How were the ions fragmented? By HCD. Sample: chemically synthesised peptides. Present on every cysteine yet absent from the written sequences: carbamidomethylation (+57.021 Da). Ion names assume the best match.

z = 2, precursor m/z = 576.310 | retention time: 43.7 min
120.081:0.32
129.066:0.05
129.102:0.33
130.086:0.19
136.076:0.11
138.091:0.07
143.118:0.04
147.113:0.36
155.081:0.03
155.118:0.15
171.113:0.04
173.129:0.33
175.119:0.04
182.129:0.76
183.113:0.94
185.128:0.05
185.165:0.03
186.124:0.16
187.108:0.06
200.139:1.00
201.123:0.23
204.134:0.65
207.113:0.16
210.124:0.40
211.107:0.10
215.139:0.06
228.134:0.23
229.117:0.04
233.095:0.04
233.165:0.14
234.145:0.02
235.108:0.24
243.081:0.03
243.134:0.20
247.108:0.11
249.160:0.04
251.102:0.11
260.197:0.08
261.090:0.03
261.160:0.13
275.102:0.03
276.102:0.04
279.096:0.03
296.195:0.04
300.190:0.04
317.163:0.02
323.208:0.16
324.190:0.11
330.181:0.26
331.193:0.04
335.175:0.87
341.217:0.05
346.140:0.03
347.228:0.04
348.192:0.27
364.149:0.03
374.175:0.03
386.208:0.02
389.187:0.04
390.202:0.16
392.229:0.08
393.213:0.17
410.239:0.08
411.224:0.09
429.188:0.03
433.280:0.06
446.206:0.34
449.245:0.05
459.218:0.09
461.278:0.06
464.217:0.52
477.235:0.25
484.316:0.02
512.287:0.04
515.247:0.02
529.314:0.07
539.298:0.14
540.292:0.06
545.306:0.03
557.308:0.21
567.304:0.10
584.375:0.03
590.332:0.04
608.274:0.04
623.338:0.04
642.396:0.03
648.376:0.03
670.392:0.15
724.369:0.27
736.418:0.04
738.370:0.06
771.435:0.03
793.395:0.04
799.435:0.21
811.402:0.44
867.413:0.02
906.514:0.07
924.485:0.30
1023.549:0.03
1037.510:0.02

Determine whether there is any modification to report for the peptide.
No modification to report.

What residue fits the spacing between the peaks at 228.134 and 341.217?
That is a gap of 113.083, so it matches leucine or isoleucine (L/I) (residue mass 113.084).

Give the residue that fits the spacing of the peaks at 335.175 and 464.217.
The gap amounts to 129.042; the matching residue is glutamate (E) at residue mass 129.043.

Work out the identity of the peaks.
120.08 (imm(F)), 129.10 (y1-18), 130.09 (y1-17), 147.11 (y1), 173.13 (internal LS-28), 183.11 (internal LS-18), 186.12 (y2-18), 187.11 (y2-17), 200.14 (a2), 201.12 (internal LS), 204.13 (y2), 207.11 (internal SF-28), 210.12 (b2-18), 211.11 (b2-17), 215.14 (internal IE-28), 228.13 (b2), 233.10 (internal EM-28), 233.17 (internal FI-28), 235.11 (internal SF), 243.08 (internal EM-18), 243.13 (internal IE), 261.09 (internal EM), 261.16 (internal FI), 300.19 (internal VLS), 317.16 (y3-18), 323.21 (b3-18), 324.19 (b3-17), 330.18 (internal LSF-18), 335.18 (y3), 341.22 (b3), 348.19 (internal LSF), 374.18 (internal IEM), 390.20 (internal FIE), 410.24 (b4-18), 411.22 (b4-17), 446.21 (y4-18), 461.28 (internal LSFI), 464.22 (y4), 477.24 (internal SFIE), 557.31 (b5-18), 567.30 (precursor-18^2+), 670.39 (b6-18), 724.37 (y6), 793.40 (y7-18), 799.44 (b7-18), 811.40 (y7), 924.49 (y8), 1023.55 (y9)

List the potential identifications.
QVLSFIEMGK, very high, 99%

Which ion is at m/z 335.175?
That peak, m/z 335.175, is y3: the last 3 residues (MGK), charge 1+.

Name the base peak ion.
The identity of the m/z 200.139 peak is a2: the first 2 residues (QV), charge 1+, minus CO.

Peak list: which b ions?
b2 and b3.